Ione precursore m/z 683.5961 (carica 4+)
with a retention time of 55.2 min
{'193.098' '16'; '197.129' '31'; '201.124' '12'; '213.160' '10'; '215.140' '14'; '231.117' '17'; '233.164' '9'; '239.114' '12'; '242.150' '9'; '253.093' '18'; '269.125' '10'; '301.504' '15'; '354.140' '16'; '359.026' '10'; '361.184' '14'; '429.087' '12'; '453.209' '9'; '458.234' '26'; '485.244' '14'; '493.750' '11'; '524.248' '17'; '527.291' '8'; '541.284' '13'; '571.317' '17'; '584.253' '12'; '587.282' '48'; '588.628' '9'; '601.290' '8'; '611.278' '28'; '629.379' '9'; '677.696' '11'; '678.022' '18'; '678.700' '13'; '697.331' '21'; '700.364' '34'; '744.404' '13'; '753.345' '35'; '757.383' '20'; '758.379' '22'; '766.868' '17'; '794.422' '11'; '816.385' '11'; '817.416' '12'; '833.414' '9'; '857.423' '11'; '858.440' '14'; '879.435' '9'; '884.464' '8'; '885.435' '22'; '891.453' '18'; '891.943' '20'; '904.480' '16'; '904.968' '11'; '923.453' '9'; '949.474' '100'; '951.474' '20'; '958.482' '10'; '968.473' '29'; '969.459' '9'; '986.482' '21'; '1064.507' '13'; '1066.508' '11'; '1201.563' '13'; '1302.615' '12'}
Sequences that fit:
1) RSVDELGQTIVMVTHDPVAASYADR selected as M+1 | probable, 90%
Formula: C116H188N34O40S
Calculated mass: 2729.3443 Da
Share of listed intensity explained: 66%
Bond coverage: 16 of 24
Measured neutral mass: 2730.355 Da (M+1 peak)
Residues whose order the peaks leave open: R1-D4, M12-V13, P17-V18, A23-R25
Peak assignments: [(361.184, "y3 +ADR"), (524.248, "y4 +Y"), (611.278, "y5 +S"), (753.345, "y7 +AA"), (949.474, "y9 +PV"), (1064.507, "y10 +D"), (1201.563, "y11 +H"), (601.290, "y11²⁺"), (1302.615, "y12 +T"), (766.868, "y14²⁺ +MV"), (816.385, "y15²⁺ +V"), (923.453, "y17²⁺ +TI"), (758.379, "y21³⁺"), (458.234, "b4"), (587.282, "b5 +E"), (700.364, "b6 +L"), (757.383, "b7 +G"), (885.435, "b8 +Q"), (986.482, "b9 +T"), (493.750, "b9²⁺"), (891.453, "b16²⁺"), (968.473, "b9-H2O"), (969.459, "b9-NH3"), (485.244, "b9-NH3²⁺"), (541.284, "b10-H2O²⁺"), (197.129, "internal-PV"), (201.124, "internal-VT"), (213.160, "internal-IV"), (215.140, "internal-TI"), (231.117, "internal-VM"), (239.114, "internal-TH"), (242.150, "internal-VAA"), (253.093, "internal-HD"), (354.140, "internal-THD"), (453.209, "internal-VTHD")]

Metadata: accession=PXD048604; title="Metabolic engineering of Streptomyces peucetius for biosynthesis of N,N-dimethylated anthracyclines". The biological material was derived from Streptomyces peucetius subsp. caesius. Proteins were digested with trypsin. Peptides were fragmented with HCD and the spectra were recorded on Q Exactive HF.